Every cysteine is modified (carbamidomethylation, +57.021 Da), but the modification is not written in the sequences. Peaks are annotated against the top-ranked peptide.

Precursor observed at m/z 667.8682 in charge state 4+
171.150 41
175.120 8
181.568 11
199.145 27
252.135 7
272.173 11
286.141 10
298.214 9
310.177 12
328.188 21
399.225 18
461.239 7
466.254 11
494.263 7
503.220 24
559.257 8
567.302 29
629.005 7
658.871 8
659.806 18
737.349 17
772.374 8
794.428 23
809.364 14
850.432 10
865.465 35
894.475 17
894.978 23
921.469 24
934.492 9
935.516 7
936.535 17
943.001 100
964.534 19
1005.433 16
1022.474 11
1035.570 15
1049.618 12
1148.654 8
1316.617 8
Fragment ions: 175.120 = y1 +R, 272.173 = y2 +P, 466.254 = y4 +GH, 567.302 = y5 +T, 794.428 = y7 +QV, 865.465 = y8 +A, 964.534 = y9 +V, 1035.570 = y10 +A, 894.475 = y16++, 943.001 = y17++ +P, 629.005 = y17+++, 199.145 = b2 +VV, 298.214 = b3 +V, 934.492 = y17-NH3++, 171.150 = a2, 494.263 = int PPK[+42.0106]E, 737.349 = int PPK[+42.0106]ENE, 894.978 = y16++ isotope
Peptide: VVVATSLNPPK[+42.0106]ENELAVAQVTGHPR
Probability: 99%
Elemental formula: C117H194N34O37 | Explained intensity: 60% | Bonds covered: 12 of 24 | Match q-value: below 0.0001 | Protein: L-2-aminoadipate reductase (LYS2, P07702) | Organism: Saccharomyces cerevisiae | Order not shown by the fragments: A4-N8, P10-L15, Q19-V20, G22-H23

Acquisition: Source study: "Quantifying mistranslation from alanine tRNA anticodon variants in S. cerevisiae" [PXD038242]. The origin of the sample is Saccharomyces cerevisiae. Sample details: material: cells; medium: medium lacking leucine and uracil. Cleavage enzyme: trypsin. Precursors were fragmented using HCD; instrument: Orbitrap Eclipse.